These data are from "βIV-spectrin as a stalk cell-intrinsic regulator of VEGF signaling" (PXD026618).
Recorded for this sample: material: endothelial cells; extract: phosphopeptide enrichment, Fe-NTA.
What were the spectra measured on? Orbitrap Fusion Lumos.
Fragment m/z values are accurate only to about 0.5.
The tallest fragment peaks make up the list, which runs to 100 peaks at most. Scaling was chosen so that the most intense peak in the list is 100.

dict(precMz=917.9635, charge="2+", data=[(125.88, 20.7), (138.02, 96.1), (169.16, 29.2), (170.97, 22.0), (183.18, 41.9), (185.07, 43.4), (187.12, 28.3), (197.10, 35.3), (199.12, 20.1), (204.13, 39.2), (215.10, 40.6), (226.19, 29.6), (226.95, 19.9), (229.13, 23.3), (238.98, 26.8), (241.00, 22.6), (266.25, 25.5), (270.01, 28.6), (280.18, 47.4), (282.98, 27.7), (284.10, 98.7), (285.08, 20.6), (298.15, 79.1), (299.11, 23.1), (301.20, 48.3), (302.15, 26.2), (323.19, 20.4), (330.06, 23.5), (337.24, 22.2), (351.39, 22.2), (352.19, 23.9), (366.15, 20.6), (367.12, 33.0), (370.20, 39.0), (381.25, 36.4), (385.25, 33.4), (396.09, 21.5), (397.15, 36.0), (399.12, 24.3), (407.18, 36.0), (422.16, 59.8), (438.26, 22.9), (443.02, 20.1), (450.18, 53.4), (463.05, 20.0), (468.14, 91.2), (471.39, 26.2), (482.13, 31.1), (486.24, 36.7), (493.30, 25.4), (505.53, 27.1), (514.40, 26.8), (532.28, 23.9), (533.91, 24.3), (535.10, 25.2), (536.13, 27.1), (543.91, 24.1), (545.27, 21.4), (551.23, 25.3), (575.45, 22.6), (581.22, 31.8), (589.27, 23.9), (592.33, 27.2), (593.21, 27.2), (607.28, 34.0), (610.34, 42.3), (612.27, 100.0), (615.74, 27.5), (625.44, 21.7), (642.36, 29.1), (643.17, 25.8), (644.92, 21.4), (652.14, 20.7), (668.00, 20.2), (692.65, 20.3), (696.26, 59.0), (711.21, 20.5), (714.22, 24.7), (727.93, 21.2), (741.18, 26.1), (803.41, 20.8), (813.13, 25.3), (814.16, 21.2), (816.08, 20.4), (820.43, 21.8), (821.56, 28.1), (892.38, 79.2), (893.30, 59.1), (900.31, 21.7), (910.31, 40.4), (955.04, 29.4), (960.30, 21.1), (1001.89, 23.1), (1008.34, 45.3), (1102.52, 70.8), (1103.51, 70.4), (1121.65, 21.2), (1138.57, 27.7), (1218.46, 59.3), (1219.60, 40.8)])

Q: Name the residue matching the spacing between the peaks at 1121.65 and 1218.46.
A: Delta = 96.81; match: proline (P) (residue mass 97.05).

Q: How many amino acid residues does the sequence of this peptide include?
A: Number of residues: 18.

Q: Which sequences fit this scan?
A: STLTTLPLPVAEGSS(+79.97)PGK - high

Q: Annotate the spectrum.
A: 204.13: y2, 301.20: y3, 468.14: y4, 612.27: y6, 741.18: y7, 1008.34: y10, 1121.65: y11, 1218.46: y12, 302.15: b3, 187.12: y2-NH3, 370.20: y4-H3PO4, 407.18: y9-H3PO4^2, 668.00: y14-H3PO4^2, 170.97: b2-H2O, 284.10: b3-H2O, 385.25: b4-H2O, 486.24: b5-H2O, 589.27: a6, 1219.60: y12 13C